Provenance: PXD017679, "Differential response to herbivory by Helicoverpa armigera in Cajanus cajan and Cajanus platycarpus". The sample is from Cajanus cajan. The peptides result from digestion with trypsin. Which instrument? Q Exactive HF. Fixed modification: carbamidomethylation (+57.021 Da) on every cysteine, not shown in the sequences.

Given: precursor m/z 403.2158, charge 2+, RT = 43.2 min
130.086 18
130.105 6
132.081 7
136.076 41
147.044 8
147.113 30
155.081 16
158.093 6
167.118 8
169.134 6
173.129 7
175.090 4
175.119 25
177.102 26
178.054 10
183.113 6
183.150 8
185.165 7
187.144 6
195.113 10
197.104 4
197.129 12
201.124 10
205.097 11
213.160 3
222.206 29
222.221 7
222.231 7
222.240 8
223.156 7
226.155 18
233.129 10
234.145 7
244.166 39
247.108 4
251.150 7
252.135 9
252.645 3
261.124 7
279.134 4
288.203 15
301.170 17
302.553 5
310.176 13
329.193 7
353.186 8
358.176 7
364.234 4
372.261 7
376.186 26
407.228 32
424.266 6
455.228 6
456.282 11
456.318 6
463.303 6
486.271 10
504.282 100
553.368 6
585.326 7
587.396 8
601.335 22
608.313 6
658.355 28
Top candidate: FGPPPYK (almost certain)
Modified residues: none
Calculated mass: 804.4170 Da
Precursor error: +0.0 ppm
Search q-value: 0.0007
Protein's organism: Cajanus cajan
Neutral mass: 804.417 Da
Residues whose order the peaks leave open: none
Explained peaks:
y1-NH3 130.09
Imm-Y 136.08
y1 147.11
GP internal 155.08
PP-CO internal 167.12
a2 177.10
PP internal 195.11
b2 205.10
PY-CO internal 233.13
GPP internal 252.14
y4^2 252.65
PY internal 261.12
y5^2 301.17
y2 310.18
PPY internal 358.18
y3 407.23
PPPY internal 455.23
y4-H2O 486.27
y4 504.28
y5 601.34
y6 658.36